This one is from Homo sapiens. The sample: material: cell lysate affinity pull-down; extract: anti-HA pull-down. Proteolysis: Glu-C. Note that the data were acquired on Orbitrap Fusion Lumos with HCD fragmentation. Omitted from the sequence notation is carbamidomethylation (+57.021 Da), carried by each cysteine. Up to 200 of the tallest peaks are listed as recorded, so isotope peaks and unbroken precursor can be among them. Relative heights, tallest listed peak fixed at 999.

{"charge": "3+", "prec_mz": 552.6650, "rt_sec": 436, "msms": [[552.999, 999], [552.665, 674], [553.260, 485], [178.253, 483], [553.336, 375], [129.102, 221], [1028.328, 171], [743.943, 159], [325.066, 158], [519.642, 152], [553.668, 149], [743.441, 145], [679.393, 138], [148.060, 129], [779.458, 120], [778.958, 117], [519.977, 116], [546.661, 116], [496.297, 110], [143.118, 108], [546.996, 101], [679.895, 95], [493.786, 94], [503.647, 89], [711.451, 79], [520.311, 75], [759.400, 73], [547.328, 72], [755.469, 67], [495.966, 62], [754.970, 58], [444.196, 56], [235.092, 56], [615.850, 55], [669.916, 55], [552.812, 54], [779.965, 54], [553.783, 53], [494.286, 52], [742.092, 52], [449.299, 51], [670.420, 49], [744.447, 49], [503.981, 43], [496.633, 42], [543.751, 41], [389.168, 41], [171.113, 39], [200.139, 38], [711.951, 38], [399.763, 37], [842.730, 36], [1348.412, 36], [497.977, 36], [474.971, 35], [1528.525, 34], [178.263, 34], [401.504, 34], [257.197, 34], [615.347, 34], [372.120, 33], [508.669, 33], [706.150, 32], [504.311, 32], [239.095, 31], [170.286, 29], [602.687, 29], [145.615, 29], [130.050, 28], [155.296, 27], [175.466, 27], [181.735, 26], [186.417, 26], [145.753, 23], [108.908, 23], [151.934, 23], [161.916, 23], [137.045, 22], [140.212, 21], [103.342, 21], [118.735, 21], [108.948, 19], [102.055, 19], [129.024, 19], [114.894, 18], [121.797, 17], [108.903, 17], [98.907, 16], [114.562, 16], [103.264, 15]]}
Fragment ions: imm(E) 102.06; y1-H2O 130.05; a2 143.12; y1 148.06; b2 171.11; y2 235.09; y4 389.17; b7^2+ 399.76; b8^2+ 449.30; y10^2+ 493.79; y10^2+ isotope 494.29; y14^3+ 495.97; y14^3+ isotope 496.30; y14^3+ 2nd isotope 496.63; y15^3+ 519.64; y15^3+ isotope 519.98; y15^3+ 2nd isotope 520.31; precursor-H2O^3+ 546.66; precursor-H2O^3+ isotope 547.00; precursor-H2O^3+ 2nd isotope 547.33; precursor^3+ 552.67; precursor^3+ isotope 553.00; precursor^3+ 2nd isotope 553.34; precursor^3+ 3rd isotope 553.67; y12^2+ 615.35; y13^2+ 679.39; y13^2+ isotope 679.90; b14^2+ 711.45; b14^2+ isotope 711.95; y14^2+ 743.44; y14^2+ isotope 743.94; y14^2+ 2nd isotope 744.45; b15^2+ 754.97; b15^2+ isotope 755.47; y8 759.40; y15^2+ 778.96; y15^2+ isotope 779.46; y15^2+ 2nd isotope 779.97
Best candidate: VAKKKDKVKKGGPGSE (confident, 99%)
Formula: C72H130N22O22; Calculated monoisotopic mass: 1654.9730 Da; Mass error: +0.1 ppm; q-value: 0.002; Protein: Midkine (MDK, P21741); Location: 21-36; Organism: Homo sapiens; Measured neutral mass: 1654.973 Da